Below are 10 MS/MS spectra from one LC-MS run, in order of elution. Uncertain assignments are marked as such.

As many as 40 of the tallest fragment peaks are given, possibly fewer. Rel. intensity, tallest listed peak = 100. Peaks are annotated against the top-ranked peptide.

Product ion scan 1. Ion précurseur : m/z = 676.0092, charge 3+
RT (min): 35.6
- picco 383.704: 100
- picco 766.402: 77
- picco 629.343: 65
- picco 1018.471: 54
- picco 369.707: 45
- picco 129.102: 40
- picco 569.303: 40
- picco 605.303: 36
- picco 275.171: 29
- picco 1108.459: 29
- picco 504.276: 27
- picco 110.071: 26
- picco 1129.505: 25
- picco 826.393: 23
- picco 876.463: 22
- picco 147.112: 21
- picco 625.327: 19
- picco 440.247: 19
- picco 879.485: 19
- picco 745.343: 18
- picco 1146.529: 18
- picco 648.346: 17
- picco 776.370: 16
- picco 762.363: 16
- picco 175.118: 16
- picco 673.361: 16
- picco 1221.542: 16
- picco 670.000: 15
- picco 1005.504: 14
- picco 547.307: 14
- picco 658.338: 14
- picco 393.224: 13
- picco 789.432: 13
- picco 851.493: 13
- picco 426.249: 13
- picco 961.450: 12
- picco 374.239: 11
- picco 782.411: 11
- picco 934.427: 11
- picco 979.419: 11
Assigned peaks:
m/z 147.112: y1 +K
m/z 275.171: y3 +GA
m/z 374.239: y4 +V
m/z 673.361: y7 +GNQ
m/z 776.370: y8 +C
m/z 961.450: y10 +GQ
m/z 1018.471: y11 +G
m/z 1146.529: y12 +Q
m/z 629.343: b5
m/z 766.402: b6 +H
m/z 383.704: b6++
m/z 879.485: b7 +I
m/z 440.247: b7++
m/z 504.276: b8++ +Q
m/z 625.327: b11++ +GGQ
m/z 762.363: b14++ +CGN
m/z 826.393: b15++ +Q
m/z 129.102: y1-H2O
m/z 1129.505: y12-NH3
m/z 851.493: a7
m/z 670.000: prec-NH3+++
m/z 110.071: immonium H
Proposed peptide: MREIVHIQGGQCGNQVGAK with an M+1 precursor, 99%

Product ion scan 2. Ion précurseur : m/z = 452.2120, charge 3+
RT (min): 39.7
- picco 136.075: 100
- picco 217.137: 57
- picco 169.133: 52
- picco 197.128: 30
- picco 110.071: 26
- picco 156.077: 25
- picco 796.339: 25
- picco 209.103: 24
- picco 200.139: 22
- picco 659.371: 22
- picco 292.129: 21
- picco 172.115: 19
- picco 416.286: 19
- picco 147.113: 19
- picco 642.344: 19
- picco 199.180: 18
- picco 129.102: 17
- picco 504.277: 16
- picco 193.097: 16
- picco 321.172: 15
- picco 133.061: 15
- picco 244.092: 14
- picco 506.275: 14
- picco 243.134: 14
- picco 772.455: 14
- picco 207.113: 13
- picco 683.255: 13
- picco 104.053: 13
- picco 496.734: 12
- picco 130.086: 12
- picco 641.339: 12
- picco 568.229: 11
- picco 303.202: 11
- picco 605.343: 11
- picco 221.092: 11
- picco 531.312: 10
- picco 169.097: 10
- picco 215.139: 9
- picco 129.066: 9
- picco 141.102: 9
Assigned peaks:
m/z 156.077: y1 +H
m/z 568.229: y5
m/z 683.255: y6 +D
m/z 796.339: y7 +L
m/z 496.734: y9++ +PV
m/z 129.066: b2 +AG
m/z 292.129: b3 +Y
m/z 209.103: y2-H2O
m/z 110.071: immonium H
m/z 136.075: immonium Y
Proposed peptide: AGYAPVLDCHTAH, 99%

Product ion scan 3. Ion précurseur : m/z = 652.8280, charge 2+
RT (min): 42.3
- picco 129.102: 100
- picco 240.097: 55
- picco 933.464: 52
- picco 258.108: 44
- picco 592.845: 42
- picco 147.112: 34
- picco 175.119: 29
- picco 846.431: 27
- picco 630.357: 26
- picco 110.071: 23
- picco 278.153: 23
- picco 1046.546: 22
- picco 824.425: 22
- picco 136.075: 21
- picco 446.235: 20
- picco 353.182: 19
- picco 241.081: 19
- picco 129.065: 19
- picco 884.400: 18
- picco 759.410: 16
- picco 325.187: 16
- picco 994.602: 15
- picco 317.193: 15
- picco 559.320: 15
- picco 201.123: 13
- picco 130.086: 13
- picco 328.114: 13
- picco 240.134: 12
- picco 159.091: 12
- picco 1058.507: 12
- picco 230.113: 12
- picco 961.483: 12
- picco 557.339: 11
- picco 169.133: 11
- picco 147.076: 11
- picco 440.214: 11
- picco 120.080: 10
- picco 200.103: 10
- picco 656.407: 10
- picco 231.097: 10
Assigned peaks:
m/z 175.119: y1 +R
m/z 317.193: y3 +AA
m/z 446.235: y4 +E
m/z 559.320: y5 +L
m/z 630.357: y6 +A
m/z 846.431: y8 +SE
m/z 933.464: y9 +S
m/z 1046.546: y10 +I
m/z 258.108: b2 +EQ
m/z 1058.507: b10
m/z 240.097: b2-H2O
m/z 241.081: b2-NH3
m/z 353.182: b3-H2O
m/z 440.214: b4-H2O
m/z 230.113: a2
m/z 201.123: internal-IS
Proposed peptide: EQISSEALEAAR with an M+1 precursor, 99%

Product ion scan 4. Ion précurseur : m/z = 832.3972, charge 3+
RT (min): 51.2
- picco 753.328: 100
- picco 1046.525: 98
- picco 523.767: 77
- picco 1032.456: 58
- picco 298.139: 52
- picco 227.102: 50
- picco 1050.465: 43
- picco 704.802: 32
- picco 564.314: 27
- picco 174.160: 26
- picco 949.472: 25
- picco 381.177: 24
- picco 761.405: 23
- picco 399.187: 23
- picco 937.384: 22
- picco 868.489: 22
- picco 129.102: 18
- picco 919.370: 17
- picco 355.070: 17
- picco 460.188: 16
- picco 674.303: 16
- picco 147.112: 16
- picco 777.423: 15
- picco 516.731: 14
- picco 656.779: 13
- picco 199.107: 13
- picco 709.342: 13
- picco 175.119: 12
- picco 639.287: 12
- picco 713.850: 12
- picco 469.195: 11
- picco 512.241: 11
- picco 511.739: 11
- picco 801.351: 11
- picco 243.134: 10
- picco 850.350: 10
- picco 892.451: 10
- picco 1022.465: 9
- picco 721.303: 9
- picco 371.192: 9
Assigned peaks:
m/z 147.112: y1 +K
m/z 564.314: y5
m/z 777.423: y7 +NV
m/z 892.451: y8 +D
m/z 949.472: y9 +G
m/z 1046.525: y10 +P
m/z 523.767: y10++
m/z 721.303: b6
m/z 850.350: b7 +E
m/z 937.384: b8 +S
m/z 469.195: b8++
m/z 1050.465: b9 +I
m/z 674.303: b12++ +PEA
m/z 129.102: y1-H2O
m/z 713.850: y14-H2O++
m/z 298.139: b3-H2O
m/z 919.370: b8-H2O
m/z 460.188: b8-H2O++
m/z 1032.456: b9-H2O
m/z 516.731: b9-H2O++
m/z 1022.465: a9
m/z 199.107: internal-TP
m/z 227.102: internal-PE
m/z 399.187: internal-PEAT
Proposed peptide: SVEMHHESIPEATPGDNVGFNVK with an M+1 precursor, 99%

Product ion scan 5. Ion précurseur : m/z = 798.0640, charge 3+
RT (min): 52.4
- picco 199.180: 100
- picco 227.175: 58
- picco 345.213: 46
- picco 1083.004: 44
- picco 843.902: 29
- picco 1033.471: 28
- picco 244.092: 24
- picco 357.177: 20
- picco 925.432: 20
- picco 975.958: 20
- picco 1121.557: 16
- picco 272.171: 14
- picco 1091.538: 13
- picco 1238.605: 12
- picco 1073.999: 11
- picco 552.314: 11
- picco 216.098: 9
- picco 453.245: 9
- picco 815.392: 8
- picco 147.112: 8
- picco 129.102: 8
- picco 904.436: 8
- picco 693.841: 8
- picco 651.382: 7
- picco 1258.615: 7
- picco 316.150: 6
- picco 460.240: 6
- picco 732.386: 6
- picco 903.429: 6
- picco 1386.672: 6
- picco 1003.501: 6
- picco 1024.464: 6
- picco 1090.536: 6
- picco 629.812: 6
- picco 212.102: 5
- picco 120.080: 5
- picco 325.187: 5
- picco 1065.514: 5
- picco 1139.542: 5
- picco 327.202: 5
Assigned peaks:
m/z 147.112: y1 +K
m/z 345.213: y3 +PT
m/z 460.240: y4 +D
m/z 732.386: y7 +SGK
m/z 1121.557: y12
m/z 1258.615: y13 +H
m/z 629.812: y13++
m/z 1386.672: y15 +GA
m/z 693.841: y15++
m/z 815.392: y17++ +GW
m/z 843.902: y18++ +G
m/z 925.432: y19++ +Y
m/z 975.958: y20++ +T
m/z 1033.471: y21++ +D
m/z 1083.004: y22++ +V
m/z 1139.542: y23++ +I
m/z 227.175: b2 +II
m/z 129.102: y1-H2O
m/z 327.202: y3-H2O
m/z 1024.464: y21-H2O++
m/z 1073.999: y22-H2O++
m/z 199.180: a2
m/z 316.150: internal-VDT
m/z 120.080: immonium F
Proposed peptide: IIVDTYGGWGAHGGGAFSGKDPTK with an M+1 precursor, 99%

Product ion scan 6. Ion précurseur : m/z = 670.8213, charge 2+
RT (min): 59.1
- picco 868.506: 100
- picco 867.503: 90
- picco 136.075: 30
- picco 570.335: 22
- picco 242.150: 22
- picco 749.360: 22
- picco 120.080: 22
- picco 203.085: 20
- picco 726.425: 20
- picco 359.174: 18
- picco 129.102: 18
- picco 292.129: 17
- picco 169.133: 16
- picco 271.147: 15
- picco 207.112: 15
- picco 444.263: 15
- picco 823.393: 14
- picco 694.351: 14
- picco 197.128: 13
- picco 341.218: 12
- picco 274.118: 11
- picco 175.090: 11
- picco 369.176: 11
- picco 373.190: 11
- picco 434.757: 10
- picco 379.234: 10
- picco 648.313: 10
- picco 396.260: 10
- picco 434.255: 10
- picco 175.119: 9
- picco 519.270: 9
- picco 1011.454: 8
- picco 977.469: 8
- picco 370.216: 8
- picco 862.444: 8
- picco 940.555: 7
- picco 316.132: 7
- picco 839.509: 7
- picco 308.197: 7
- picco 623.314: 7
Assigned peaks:
m/z 175.119: y1 +R
m/z 519.270: y4 +ICQ
m/z 648.313: y5 +E
m/z 749.360: y6 +T
m/z 862.444: y7 +I
m/z 977.469: y8 +D
m/z 292.129: b3 +FSG
m/z 274.118: b3-H2O
m/z 207.112: a2
m/z 120.080: immonium F
Proposed peptide: FSGADITEICQR with an M+1 precursor, 65%; else FSGADLTEICQR with an M+1 precursor, 30%

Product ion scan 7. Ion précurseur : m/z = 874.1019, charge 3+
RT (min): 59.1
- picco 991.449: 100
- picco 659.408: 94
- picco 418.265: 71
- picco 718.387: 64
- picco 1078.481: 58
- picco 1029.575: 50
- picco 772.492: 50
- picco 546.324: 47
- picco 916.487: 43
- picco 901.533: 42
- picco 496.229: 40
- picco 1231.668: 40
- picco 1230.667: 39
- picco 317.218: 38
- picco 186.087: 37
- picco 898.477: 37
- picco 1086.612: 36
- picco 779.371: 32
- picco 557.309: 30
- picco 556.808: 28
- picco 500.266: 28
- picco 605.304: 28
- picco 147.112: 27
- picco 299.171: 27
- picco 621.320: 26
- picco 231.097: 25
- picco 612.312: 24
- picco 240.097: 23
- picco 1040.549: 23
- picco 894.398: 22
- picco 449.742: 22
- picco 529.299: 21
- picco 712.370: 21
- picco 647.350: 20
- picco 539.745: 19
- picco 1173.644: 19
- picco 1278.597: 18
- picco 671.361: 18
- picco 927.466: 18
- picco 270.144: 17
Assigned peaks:
m/z 147.112: y1 +K
m/z 779.371: y9
m/z 894.398: y10 +D
m/z 991.449: y11 +P
m/z 496.229: y11++
m/z 1078.481: y12 +S
m/z 539.745: y12++
m/z 1278.597: y14 +TV
m/z 186.087: b2 +AN
m/z 299.171: b3 +L
m/z 927.466: b9
m/z 1040.549: b10 +L
m/z 621.320: b12++ +NS
m/z 612.312: b12-H2O++
m/z 712.370: b14-H2O++
Proposed peptide: ANLIGHTGYLNSVTVSPDGSLCASGGK with an M+2 precursor, 90%

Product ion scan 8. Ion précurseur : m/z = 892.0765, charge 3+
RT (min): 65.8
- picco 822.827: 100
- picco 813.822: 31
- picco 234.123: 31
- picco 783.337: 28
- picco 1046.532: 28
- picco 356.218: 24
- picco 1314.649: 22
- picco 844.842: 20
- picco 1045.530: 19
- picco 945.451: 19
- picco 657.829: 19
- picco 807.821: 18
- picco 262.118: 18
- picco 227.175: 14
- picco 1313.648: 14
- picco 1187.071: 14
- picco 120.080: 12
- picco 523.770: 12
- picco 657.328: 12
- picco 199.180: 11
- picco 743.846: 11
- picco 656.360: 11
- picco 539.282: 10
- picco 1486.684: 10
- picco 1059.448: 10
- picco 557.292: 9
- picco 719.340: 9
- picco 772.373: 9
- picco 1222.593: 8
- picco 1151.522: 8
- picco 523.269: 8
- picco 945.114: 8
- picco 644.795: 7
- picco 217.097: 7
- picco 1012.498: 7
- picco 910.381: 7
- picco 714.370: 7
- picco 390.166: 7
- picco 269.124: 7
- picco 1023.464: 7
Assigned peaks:
m/z 783.337: y7
m/z 1059.448: y9 +FE
m/z 1151.522: y21++
m/z 772.373: b14++
m/z 719.340: y7-CH4SO
m/z 217.097: b2-H2O
m/z 120.080: immonium F
Proposed peptide: AYHEQLSVSEITNAAFEPSSMM[Oxidation]SK with an M+1 precursor, 30%; else AYHEQLSVSEITNAAFEPSSM[Oxidation]MSK with an M+1 precursor, 30%; else anything else, 40%

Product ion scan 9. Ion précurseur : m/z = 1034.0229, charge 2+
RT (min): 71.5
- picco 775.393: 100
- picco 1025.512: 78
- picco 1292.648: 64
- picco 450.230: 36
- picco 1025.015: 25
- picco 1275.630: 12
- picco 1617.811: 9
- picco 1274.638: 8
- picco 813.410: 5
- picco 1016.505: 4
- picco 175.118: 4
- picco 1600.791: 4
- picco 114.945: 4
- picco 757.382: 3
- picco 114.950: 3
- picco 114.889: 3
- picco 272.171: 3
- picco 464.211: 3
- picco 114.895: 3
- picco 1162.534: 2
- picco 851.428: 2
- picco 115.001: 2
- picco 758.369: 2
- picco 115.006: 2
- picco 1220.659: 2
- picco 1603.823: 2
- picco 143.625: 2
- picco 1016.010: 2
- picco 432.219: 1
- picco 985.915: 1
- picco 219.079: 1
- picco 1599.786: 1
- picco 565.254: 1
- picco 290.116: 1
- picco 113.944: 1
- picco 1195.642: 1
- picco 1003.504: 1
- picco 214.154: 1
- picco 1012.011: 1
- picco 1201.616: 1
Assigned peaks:
m/z 175.118: y1 +R
m/z 450.230: y4 +STS
m/z 565.254: y5 +D
m/z 775.393: y7 +PL
m/z 1603.823: y15
m/z 464.211: b4
m/z 1292.648: b12
m/z 1617.811: b15 +PLD
m/z 432.219: y4-H2O
m/z 757.382: y7-H2O
m/z 758.369: y7-NH3
m/z 1274.638: b12-H2O
m/z 1275.630: b12-NH3
m/z 1600.791: b15-NH3
m/z 214.154: a2
m/z 1025.015: prec-H2O++
m/z 1025.512: prec-NH3++
Proposed peptide: QIAELGIYPAVDPLDSTSR with a sodium ion in place of a proton (+21.982 Da) (unlocalised), 40%; else anything else, 60%

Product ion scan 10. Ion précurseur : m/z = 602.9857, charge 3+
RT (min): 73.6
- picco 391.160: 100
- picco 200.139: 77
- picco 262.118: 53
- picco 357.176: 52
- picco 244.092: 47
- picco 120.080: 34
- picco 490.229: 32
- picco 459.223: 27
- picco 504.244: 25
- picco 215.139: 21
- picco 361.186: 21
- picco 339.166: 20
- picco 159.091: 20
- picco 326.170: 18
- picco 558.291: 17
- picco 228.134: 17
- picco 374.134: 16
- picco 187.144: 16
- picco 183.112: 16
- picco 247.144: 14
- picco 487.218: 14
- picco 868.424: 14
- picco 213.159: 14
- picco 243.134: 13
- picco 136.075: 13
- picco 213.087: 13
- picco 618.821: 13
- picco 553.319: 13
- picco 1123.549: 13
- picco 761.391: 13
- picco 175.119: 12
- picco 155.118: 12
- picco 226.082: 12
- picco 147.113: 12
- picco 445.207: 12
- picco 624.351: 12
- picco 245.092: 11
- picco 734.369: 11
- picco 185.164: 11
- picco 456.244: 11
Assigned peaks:
m/z 175.119: y1 +R
m/z 553.319: y5
m/z 624.351: y6 +A
m/z 868.424: y8 +DE
m/z 326.170: b3 +LPD
Proposed peptide: LPDSAIDLLDEAAAHVR with an M+1 precursor, 80%; else anything else, 20%

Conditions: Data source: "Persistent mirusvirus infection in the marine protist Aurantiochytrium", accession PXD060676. The sample was digested using trypsin. Spectra from Orbitrap Fusion Lumos, fragmentation method HCD.